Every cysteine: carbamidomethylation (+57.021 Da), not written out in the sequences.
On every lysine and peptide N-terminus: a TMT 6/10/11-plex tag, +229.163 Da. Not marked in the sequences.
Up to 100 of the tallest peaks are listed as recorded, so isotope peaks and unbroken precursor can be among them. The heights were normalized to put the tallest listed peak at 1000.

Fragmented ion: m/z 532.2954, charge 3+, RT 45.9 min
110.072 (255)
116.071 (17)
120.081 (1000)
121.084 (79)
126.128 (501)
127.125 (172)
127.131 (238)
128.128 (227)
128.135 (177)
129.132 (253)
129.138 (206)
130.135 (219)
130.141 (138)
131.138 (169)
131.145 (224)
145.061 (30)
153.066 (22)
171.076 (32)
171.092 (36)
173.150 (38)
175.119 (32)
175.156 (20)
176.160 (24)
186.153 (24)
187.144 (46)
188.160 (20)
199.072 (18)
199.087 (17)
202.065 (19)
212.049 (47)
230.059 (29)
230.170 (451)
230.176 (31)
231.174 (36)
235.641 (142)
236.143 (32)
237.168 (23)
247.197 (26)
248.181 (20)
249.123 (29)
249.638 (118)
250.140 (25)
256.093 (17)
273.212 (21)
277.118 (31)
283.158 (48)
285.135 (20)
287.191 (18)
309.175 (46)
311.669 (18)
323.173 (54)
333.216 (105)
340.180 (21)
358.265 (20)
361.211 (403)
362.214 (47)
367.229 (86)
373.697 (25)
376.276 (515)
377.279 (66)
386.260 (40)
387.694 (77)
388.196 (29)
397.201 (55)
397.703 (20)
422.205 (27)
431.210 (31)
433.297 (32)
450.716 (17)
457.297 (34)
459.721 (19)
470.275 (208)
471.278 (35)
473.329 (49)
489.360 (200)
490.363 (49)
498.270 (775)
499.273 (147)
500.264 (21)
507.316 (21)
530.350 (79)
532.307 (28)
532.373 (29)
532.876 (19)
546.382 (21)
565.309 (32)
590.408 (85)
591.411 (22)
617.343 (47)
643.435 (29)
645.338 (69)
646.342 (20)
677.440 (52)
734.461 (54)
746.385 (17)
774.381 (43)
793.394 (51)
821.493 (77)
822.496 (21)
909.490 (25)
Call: MHFESGSTLK, almost certain, 99%
Precursor error: +3.3 ppm
Share of listed intensity explained: 83%
Source protein: Ubiquitin carboxyl-terminal hydrolase isozyme L3 (UCHL3, P15374)
Position in protein: 111-120
Organism: Homo sapiens
Observed mass: 1593.864 Da
Annotation: 376.28 -> y1 | 489.36 -> y2 | 590.41 -> y3 | 677.44 -> y4 | 734.46 -> y5 | 821.49 -> y6 | 361.21 -> b1 | 498.27 -> b2 | 249.64 -> b2++ | 645.34 -> b3 | 323.17 -> b3++ | 774.38 -> b4 | 387.69 -> b4++ | 431.21 -> b5++ | 459.72 -> b6++ | 358.27 -> y1-H2O | 287.19 -> y3-NH3++ | 422.21 -> b5-H2O++ | 450.72 -> b6-H2O++ | 333.22 -> a1 | 470.28 -> a2 | 617.34 -> a3 | 746.39 -> a4 | 145.06 -> int SG | 249.12 -> int FE-CO | 277.12 -> int FE | 285.14 -> int HF | 110.07 -> imm H | 120.08 -> imm F | 230.17 -> whole tag | 126.13 -> tag reporter | 127.13 -> tag reporter | 127.13 -> tag reporter | 128.13 -> tag reporter | 128.14 -> tag reporter | 129.13 -> tag reporter | 129.14 -> tag reporter | 130.14 -> tag reporter | 130.14 -> tag reporter | 131.14 -> tag reporter | 131.15 -> tag reporter | 121.08 -> imm F M+1 | 231.17 -> whole tag M+1 | 250.14 -> b2++ M+1 | 362.21 -> b1 M+1 | 377.28 -> y1 M+1 | 388.20 -> b4++ M+1 | 471.28 -> a2 M+1 | 490.36 -> y2 M+1 | 499.27 -> b2 M+1 | 591.41 -> y3 M+1 | 646.34 -> b3 M+1 | 822.50 -> y6 M+1

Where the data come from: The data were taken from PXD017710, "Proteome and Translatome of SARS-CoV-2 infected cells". The sample was sourced from Homo sapiens. Sample details: run type: fraction series; material: cells; fraction: 7. Cleavage enzyme: trypsin. The spectra come from Q Exactive HF, and fragmentation was by HCD.